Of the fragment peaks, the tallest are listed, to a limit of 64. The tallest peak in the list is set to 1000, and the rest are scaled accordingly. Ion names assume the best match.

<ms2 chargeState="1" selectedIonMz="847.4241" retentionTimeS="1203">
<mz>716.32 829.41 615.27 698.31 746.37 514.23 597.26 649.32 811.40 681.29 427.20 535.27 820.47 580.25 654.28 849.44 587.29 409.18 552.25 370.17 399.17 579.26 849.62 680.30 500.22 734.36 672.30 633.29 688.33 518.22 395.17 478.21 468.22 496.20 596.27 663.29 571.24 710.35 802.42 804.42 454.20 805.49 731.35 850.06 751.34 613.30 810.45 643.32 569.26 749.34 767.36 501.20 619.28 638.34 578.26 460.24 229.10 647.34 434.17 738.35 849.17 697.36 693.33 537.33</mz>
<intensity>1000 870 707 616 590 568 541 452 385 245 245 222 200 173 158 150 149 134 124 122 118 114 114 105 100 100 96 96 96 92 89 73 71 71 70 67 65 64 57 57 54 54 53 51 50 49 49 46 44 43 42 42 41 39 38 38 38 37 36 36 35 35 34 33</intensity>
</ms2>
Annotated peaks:
535.27 → y6
649.32 → y7
746.37 → y8
370.17 → b4
427.20 → b5
514.23 → b6
615.27 → b7
716.32 → b8
460.24 → y5-H2O
409.18 → b5-H2O
597.26 → b7-H2O
698.31 → b8-H2O
587.29 → a7
688.33 → a8
829.41 → parent-H2O
229.10 → int. NGG
Ranked matches:
* TPNGGSTTL (confidence 99%)
Chemical formula: C34H58N10O15; Precursor error: +10.0 ppm; Explained intensity: 62%; Backbone bonds with an ion: 8 of 8; Taxon: Homo sapiens; Observed mass: 846.417 Da; Order not shown by the fragments: none

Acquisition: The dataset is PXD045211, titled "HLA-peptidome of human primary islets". The sample under study is from Homo sapiens. Conditions of this sample: material: pancreatic islets; clinical group: non-diabetic donor; treatment: none (untreated); extract: HLA class I-bound peptides (W6/32 immunoprecipitation). Digestion enzyme: none used. The peptides were measured on timsTOF SCP.